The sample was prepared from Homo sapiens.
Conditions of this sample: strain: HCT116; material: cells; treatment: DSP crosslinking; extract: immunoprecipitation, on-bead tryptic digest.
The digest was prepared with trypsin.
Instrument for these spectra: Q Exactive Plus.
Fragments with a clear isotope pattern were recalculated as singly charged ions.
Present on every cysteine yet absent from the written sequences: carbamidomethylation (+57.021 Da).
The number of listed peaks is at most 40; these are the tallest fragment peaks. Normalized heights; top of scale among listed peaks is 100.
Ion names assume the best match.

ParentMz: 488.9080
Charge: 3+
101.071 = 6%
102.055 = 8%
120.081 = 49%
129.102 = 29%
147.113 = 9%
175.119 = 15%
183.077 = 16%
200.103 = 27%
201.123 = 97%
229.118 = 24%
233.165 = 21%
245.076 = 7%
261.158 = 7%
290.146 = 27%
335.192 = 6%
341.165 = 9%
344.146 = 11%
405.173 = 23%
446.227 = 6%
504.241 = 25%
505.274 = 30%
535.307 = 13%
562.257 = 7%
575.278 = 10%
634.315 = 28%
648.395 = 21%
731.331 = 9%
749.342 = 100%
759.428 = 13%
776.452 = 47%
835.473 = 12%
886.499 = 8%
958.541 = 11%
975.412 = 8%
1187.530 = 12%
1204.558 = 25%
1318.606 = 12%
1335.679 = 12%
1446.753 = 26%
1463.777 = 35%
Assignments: 120.081 Imm-F | 290.146 y2 | 504.241 y4 | 1204.558 y11 | 405.173 y3 | 233.165 a2 | 175.119 y1 | 1187.530 y11-NH3 | 575.278 y5 | 975.412 y9 | 261.158 b2
Sequence: FLTKGDNNAVDDR (99%)
Formula: C61H97N19O23
Mass error: +1.2 ppm
Backbone bonds with an ion: 7 of 12